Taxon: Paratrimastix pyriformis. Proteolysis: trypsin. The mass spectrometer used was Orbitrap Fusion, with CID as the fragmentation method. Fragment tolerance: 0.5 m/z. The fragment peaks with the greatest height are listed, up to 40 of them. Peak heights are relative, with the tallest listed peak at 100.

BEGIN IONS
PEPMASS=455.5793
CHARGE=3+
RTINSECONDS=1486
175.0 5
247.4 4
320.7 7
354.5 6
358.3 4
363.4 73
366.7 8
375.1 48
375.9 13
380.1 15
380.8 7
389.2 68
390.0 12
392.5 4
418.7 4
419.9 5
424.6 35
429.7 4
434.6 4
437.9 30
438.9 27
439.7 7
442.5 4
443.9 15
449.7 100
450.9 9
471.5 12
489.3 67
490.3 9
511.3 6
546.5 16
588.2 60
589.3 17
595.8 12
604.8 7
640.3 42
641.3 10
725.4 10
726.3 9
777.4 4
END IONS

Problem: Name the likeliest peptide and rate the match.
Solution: [+229.1629]-GHSEHVTNVR
P(correct): 99%
Not ruled out: none found

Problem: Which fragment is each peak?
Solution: y1 at 175.0 | b4++ at 320.7 | y6++ at 363.4 | b5-H2O++ at 380.1 | b5++ at 389.2 | y7-H2O++ at 418.7 | b6-H2O++ at 429.7 | precursor-H2O+++ at 449.7 | y8++ at 471.5 | y4 at 489.3 | y4 13C at 490.3 | b3 at 511.3 | b8++ at 546.5 | y5 at 588.2 | y5 13C at 589.3 | b9++ at 595.8 | b4 at 640.3 | b4 13C at 641.3 | y6 at 725.4 | b5 at 777.4

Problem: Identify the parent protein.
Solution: 77 kDa echinoderm microtubule-associated protein (PAPYR_3191, A0ABQ8UN01), residues 632 to 641 (shared; other genes: 1).

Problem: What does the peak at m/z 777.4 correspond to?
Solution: The identity of the m/z 777.4 peak is b5: the first 5 residues (GHSEH), charge 1+.